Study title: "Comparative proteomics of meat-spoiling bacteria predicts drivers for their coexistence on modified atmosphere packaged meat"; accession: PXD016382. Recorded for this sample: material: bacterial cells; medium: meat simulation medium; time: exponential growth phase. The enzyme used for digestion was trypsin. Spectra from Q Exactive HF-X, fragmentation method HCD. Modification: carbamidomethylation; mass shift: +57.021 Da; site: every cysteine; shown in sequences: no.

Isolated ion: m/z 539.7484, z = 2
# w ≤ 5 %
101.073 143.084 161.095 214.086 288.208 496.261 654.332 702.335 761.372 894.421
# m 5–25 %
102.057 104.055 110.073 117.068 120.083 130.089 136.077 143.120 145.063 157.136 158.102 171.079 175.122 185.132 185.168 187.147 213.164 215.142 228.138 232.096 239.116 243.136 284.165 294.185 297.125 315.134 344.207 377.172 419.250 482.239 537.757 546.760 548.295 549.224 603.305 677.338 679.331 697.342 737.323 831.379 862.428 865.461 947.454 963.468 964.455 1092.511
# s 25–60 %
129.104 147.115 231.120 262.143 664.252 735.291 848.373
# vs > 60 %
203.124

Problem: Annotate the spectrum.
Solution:
y1+ 147.115
y2+ 262.143
y3+ 377.172
y5+ 549.224
y6+ 664.252
y7+ 735.291
y8+ 848.373
y9+ 947.454
b2+ 231.120
b3+ 344.207
y1-H2O+ 129.104
y1-NH3+ 130.089
a2+ 203.124
int IA-CO 157.136
int IA 185.132
int VI-CO 185.168
int VI 213.164
M immonium 104.055

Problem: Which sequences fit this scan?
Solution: MVIAN(deam)GDDDK [confident]

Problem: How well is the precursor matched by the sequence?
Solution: The deviation from the calculated m/z of 539.7397 is +16.1 ppm.

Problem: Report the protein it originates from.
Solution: UDP-N-acetylmuramate--L-alanine ligase (murC, A0A1D2KZZ0, Brochothrix thermosphacta), residues 199 to 208.

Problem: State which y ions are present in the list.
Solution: y1, y2, y3, y5, y6, y7, y8 and y9.

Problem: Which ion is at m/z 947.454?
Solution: The signal at m/z 947.454 corresponds to y9+, namely the last 9 residues (VIANGDDDK), charge 1+.